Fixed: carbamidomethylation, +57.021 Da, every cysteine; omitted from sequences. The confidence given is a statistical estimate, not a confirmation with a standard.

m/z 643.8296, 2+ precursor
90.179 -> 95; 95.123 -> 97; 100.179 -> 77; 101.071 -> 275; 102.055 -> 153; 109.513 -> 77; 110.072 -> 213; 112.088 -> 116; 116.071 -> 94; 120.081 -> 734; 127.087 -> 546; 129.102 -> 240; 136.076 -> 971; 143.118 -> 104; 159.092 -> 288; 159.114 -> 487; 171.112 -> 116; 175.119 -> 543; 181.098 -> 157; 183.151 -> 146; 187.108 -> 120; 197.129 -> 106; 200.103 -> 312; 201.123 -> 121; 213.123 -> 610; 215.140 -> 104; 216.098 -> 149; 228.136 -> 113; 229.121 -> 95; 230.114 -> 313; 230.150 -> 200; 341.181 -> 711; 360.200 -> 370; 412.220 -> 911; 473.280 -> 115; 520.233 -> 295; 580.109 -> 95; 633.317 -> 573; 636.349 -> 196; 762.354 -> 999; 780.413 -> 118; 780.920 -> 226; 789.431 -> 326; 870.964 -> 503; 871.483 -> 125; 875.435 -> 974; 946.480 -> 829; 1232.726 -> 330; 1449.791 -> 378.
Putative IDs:
1. (fo)-IAQALELCGQR | 0.90
Mods: formylation on the N-terminus | Formula: C53H91N17O18S | Theoretical neutral mass: 1285.6449 Da | Error: -0.2 ppm | Explained intensity: 48% | Cleavages seen: 8 of 10 | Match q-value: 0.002 | Protein match: Small ribosomal subunit protein uS4 (rpsD, O52759) | Protein's organism: Pseudomonas aeruginosa | Neutral mass: 1285.645 Da
Annotated peaks: 101.071 is Q immonium | 102.055 is E immonium | 112.088 is R-NH3 immonium | 175.119 is y1 | 200.103 is AQ internal | 213.123 is b2 | 341.181 is b3 | 360.200 is y3 | 412.220 is b4 | 520.233 is y4 | 633.317 is y5 | 762.354 is y6 | 875.435 is y7 | 946.480 is y8

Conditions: Organism of origin: Pseudomonas aeruginosa BWHPSA046. Conditions of this sample: strain: PAO1; material: total cell lysate; extract: streptavidin enrichment of desthiobiotin-clicked proteins. Digestion enzyme: trypsin. Tandem mass spectra were obtained on Q Exactive Plus. Where isotope peaks gave a fragment's charge, it was converted to its singly charged m/z.